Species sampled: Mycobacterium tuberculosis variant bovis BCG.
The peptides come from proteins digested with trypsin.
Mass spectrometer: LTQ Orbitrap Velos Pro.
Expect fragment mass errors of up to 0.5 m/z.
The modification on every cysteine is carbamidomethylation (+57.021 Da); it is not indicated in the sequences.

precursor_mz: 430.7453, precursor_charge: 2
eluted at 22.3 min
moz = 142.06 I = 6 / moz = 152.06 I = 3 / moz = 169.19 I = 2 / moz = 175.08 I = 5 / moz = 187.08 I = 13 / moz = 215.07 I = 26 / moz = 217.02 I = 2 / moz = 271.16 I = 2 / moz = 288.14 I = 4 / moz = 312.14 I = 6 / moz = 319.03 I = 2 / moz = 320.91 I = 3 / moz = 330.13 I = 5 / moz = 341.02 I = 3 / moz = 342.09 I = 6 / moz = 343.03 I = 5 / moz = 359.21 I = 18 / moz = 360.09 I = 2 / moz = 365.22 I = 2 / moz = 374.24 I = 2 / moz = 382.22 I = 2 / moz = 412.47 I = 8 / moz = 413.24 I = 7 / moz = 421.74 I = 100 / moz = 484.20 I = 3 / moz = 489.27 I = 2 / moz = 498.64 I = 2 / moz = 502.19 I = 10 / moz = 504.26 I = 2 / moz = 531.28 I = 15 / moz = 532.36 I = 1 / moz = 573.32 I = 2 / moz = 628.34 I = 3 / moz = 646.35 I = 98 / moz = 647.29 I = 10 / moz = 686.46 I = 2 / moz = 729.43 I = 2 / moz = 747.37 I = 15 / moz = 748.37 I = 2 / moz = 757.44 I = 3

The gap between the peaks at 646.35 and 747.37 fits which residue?
The gap amounts to 101.02; the matching residue is threonine (T) at residue mass 101.05.

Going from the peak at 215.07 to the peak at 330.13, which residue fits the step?
Gap 115.06: aspartate (D), residue mass 115.03.

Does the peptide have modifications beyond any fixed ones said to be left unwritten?
No, nothing to report.

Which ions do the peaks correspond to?
y1 (175.08), a2 (187.08), b2 (215.07), y2 (288.14), b3-H2O (312.14), b3 (330.13), y3-NH3 (342.09), y3 (359.21), y3 iso1 (360.09), precursor-H2O^2 (421.74), b5-H2O (484.20), b5 (502.19), y5 (531.28), y5 iso1 (532.36), b6 (573.32), y6-H2O (628.34), y6 (646.35), y6 iso1 (647.29), b7 (686.46), y7 (747.37), y7 iso1 (748.37)

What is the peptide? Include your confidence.
* LTDTAALR	very strong

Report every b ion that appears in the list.
b2, b3, b5, b6 and b7.